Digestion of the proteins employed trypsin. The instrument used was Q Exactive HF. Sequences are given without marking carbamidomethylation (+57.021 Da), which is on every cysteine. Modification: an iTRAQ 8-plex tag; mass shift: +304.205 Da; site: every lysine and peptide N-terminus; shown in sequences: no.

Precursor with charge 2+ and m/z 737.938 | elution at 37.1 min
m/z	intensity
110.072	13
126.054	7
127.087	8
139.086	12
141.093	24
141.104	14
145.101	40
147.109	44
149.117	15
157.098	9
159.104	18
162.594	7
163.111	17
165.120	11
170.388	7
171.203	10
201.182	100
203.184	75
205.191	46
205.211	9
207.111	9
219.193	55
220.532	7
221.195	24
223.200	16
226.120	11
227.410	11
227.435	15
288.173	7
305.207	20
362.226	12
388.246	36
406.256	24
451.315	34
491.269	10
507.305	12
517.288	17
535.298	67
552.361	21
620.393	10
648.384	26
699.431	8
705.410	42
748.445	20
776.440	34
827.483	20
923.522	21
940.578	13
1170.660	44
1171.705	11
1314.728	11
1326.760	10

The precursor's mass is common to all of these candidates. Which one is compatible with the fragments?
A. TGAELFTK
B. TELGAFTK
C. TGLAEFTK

It's B: TELGAFTK. b and y ions matched in the spectrum: 6 for A, 11 for B and 6 for C.

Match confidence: 0.99
Fragment assignments: b2 at 535.298 | b4 at 705.410 | y1 at 451.315 | b5 at 776.440 | b3 at 648.384 | b1 at 406.256 | y2 at 552.361 | b6 at 923.522 | y5 at 827.483 | a5 at 748.445 | b2-H2O at 517.288 | y6 at 940.578 | a2 at 507.305 | a3 at 620.393 | y3 at 699.431